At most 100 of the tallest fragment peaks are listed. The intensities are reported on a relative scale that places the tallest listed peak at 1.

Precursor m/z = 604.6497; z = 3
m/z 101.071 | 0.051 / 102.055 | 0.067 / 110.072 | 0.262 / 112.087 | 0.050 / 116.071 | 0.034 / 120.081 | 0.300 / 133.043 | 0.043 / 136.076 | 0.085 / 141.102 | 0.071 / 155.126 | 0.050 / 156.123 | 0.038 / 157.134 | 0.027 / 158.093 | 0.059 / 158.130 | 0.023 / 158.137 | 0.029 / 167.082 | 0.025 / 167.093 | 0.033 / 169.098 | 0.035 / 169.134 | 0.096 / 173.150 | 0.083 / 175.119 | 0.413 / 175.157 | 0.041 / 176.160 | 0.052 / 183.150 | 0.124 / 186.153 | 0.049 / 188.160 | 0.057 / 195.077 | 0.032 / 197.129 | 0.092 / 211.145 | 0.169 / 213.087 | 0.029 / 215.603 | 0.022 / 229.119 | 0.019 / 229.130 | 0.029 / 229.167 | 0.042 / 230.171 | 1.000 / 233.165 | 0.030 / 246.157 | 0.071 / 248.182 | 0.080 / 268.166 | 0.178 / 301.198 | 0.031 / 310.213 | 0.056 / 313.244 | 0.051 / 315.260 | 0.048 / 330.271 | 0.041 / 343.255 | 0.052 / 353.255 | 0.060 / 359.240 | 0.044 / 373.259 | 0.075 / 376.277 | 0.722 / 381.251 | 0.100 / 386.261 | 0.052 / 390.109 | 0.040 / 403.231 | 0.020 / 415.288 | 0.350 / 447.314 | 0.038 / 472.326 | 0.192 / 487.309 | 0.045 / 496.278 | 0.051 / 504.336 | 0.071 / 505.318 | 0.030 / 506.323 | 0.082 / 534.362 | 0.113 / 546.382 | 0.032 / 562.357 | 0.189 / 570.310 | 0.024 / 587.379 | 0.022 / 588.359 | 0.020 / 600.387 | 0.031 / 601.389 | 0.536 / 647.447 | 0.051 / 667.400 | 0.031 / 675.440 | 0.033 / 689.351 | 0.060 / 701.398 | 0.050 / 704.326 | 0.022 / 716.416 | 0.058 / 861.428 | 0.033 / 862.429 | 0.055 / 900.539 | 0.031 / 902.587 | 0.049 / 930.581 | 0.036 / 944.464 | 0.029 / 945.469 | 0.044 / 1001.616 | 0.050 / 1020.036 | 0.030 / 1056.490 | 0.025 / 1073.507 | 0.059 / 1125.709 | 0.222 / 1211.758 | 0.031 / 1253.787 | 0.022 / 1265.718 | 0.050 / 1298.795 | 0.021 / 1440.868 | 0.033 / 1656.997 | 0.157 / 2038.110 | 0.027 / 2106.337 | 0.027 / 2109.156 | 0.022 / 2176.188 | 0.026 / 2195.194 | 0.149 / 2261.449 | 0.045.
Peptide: GK[TMT6plex]FLEM[Oxidation]C[Carbamidomethyl]NDLLAR 0.99
Mods: a TMT 6/10/11-plex tag on K2, oxidation on M6 and carbamidomethylation on C7
Chemical formula: C75[13C]4H131N20[15N]O23S2
Monoisotopic mass: 1810.9273 Da
Mass error: +0.0 ppm
Explained intensity: 37%
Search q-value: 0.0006
Precursor neutral mass: 1810.927 Da
Order not shown by the fragments: G1-K2, E5-M6, N8-D9
Fragment ions: 102.06 -> E immonium, 112.09 -> R-NH3 immonium, 120.08 -> F immonium, 133.04 -> C(cam) immonium, 158.09 -> y1-NH3, 175.12 -> y1, 229.13 -> y2-NH3, 230.17 -> cleaved tag, 246.16 -> y2, 359.24 -> y3, 390.11 -> C[Carbamidomethyl]ND internal, 415.29 -> b2, 472.33 -> y4, 534.36 -> a3, 562.36 -> b3, 647.45 -> a4, 675.44 -> b4, 701.40 -> y6, 861.43 -> y7, 944.46 -> y8-CH4SO, 1073.51 -> y9-CH4SO

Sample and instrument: The sample was taken from Homo sapiens. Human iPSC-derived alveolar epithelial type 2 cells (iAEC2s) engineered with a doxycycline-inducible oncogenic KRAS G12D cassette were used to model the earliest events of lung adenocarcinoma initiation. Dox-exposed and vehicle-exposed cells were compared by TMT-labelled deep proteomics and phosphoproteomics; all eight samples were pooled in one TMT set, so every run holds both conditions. Experimental condition: strain: iPSC line with NKX2-1 GFP and SFTPC tdTomato reporters; material: iPSC-derived alveolar epithelial type 2 cells; genotype: doxycycline-inducible KRAS G12D in AAVS1; extract: whole proteome; tmt mix: doxycycline vs vehicle. Digested with trypsin. Spectra from Q Exactive HF-X. Note that fragments of known charge are reported as if singly charged.